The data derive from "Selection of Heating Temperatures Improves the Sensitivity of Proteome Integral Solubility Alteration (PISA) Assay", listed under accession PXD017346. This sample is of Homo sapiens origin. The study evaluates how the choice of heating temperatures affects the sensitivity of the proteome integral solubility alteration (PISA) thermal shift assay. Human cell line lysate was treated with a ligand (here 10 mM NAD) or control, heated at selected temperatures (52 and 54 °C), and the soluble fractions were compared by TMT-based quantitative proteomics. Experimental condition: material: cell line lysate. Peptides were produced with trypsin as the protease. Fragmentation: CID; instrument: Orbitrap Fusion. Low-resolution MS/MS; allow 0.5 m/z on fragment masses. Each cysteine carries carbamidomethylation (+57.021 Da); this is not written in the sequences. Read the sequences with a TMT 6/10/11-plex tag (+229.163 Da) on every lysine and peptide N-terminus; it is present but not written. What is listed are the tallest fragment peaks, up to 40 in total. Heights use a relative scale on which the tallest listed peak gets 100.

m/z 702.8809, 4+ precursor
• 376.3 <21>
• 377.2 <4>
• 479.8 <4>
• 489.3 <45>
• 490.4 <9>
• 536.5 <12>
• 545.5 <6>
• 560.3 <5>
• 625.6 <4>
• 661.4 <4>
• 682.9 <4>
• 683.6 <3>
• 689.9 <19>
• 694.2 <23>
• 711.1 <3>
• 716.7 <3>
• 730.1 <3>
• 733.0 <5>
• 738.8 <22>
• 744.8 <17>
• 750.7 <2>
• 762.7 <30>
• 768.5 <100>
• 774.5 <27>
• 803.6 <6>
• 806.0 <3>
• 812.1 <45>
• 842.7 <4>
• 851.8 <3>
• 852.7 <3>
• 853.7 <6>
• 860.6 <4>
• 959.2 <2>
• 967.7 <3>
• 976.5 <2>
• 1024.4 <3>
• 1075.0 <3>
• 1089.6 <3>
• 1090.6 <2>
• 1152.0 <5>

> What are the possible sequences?
FLEQQTLCNNQVNDLTTALK (prob. 99%)

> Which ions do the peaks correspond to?
489.3: y2; 762.7: y5; 376.3: y1; 803.6: b11++; 560.3: y3; 860.6: y13++; 661.4: y4; 1089.6: b7; 1090.6: b7 isotope; 976.5: b6

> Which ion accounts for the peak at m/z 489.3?
Peak at m/z 489.3, assigned y2: the last 2 residues (LK), charge 1+.

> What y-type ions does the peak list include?
y1, y2, y3, y4, y5 and y13.